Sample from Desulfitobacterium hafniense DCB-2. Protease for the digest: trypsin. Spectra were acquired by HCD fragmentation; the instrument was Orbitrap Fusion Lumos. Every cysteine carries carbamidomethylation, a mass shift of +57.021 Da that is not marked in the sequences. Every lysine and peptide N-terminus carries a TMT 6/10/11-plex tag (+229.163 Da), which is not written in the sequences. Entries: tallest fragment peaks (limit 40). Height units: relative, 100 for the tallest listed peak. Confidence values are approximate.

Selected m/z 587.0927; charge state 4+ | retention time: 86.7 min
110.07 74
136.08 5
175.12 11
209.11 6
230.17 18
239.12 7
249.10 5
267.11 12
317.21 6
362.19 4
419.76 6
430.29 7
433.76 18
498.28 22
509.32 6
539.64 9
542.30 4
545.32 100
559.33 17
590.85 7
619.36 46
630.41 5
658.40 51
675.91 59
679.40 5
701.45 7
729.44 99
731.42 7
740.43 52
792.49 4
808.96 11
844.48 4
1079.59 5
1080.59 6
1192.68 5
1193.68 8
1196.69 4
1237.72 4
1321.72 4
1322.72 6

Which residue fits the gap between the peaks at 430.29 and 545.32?
Between the peaks lies a gap of 115.03, matching aspartate (D), for which the residue mass is 115.03.

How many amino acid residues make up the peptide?
A total of 17 residues.

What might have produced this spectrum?
SIDIAHELGYTKPSISR
Estimated confidence: 99%
Close rivals: none found

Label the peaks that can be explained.
110.07 (immonium H), 136.08 (immonium Y), 175.12 (y(1)), 209.11 (AH internal), 230.17 (intact tag), 239.12 (HE-CO internal), 249.10 (HE-H2O internal), 267.11 (HE internal), 317.21 (b(1)), 430.29 (b(2)), 433.76 (b(6)²⁺), 498.28 (b(7)²⁺), 509.32 (y(7)²⁺), 539.64 (y(12)³⁺), 542.30 (y(5)-NH3), 545.32 (b(3)), 559.33 (y(5)), 590.85 (y(8)²⁺), 619.36 (y(9)²⁺), 630.41 (a(4)), 658.40 (b(4)), 675.91 (y(10)²⁺), 679.40 (GYTK internal), 701.45 (a(5)), 729.44 (b(5)), 731.42 (y(11)-H2O²⁺), 740.43 (y(11)²⁺), 808.96 (y(12)²⁺), 844.48 (y(13)²⁺), 1237.72 (y(9))

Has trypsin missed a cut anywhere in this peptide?
Missed sites: 0.